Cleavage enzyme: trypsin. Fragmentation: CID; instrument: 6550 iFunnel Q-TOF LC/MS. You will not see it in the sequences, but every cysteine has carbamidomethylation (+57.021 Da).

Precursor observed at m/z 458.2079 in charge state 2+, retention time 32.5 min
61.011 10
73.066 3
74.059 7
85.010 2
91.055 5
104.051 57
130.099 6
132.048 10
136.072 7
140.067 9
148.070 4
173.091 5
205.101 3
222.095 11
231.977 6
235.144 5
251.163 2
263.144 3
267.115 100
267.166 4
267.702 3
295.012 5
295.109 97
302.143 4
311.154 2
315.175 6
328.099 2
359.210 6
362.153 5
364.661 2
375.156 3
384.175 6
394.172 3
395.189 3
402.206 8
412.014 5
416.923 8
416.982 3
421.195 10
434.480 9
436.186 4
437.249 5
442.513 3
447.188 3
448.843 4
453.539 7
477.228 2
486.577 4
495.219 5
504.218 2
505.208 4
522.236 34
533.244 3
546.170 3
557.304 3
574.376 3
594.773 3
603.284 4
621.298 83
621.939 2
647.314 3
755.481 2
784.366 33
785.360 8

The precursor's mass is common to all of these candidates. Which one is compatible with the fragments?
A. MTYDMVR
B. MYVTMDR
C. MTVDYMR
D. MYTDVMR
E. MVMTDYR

Option B, MYVTMDR. Ion types: b and y; matched: 1 for A, 7 for B, 2 for C, 4 for D and 2 for E.

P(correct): 90%
Labelled peaks:
- T immonium, 74.059
- M immonium, 104.051
- Y immonium, 136.072
- a(2), 267.115
- b(2), 295.109
- y(5)-18^2+, 302.143
- y(5)^2+, 311.154
- y(6)-17^2+, 384.175
- b(3), 394.172
- VTMD internal, 447.188
- b(4), 495.219
- y(4)-18, 504.218
- y(4)-17, 505.208
- y(4), 522.236
- y(5)-18, 603.284
- y(5), 621.298
- y(6), 784.366